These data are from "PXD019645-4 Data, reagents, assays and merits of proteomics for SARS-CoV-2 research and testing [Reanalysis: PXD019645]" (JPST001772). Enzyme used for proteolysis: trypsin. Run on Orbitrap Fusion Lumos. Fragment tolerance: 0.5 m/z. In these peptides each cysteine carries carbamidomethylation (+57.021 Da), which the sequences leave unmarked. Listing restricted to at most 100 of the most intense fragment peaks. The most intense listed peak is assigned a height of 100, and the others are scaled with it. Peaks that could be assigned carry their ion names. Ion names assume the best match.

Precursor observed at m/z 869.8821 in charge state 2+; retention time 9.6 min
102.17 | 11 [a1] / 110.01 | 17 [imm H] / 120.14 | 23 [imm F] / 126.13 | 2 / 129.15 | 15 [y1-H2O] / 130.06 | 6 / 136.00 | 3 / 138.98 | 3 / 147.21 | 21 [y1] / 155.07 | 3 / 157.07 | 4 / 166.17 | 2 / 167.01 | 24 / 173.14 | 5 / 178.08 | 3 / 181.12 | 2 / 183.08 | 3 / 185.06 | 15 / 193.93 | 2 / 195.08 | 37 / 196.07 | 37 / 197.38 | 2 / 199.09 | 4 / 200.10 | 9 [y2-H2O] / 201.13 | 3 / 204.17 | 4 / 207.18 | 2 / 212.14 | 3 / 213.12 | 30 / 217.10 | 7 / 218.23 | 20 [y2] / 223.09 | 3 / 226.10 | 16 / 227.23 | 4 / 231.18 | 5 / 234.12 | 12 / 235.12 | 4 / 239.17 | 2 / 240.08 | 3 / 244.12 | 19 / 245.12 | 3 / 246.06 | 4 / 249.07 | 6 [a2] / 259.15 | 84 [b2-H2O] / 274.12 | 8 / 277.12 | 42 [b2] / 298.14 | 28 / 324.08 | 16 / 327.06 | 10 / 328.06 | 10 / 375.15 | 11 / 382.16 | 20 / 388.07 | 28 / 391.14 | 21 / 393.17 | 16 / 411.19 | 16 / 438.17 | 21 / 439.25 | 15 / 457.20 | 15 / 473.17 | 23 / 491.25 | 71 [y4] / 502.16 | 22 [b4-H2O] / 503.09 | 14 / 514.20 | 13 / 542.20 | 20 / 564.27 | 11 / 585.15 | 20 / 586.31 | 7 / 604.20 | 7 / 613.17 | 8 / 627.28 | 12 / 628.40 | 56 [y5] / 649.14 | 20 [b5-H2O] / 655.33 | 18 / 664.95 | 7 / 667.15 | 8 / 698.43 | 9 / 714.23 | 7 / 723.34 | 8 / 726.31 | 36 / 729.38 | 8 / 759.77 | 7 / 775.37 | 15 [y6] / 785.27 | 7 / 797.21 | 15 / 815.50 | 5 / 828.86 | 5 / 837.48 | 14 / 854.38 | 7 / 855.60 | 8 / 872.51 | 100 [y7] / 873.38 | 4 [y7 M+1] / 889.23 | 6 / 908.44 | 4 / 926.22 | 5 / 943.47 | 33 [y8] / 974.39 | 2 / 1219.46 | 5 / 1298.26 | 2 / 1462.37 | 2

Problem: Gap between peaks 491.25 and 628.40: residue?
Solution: Gap: 137.15 | Match: histidine (H) | Residue mass: 137.06

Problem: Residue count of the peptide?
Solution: Peptide length = 14 residues.

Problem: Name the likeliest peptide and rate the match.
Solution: EM(ox)ENFEAPFHCLAK (prob. 99%)

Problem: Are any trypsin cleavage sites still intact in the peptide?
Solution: No site was missed.

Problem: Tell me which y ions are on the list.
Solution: y1, y2, y4, y5, y6, y7 and y8.

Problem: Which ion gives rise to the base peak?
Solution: m/z 872.51, ion y7, the last 7 residues (PFHCLAK), charge 1+.

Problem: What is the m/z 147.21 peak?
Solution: That's y1 at m/z 147.21, in other words the last residue (K), charge 1+.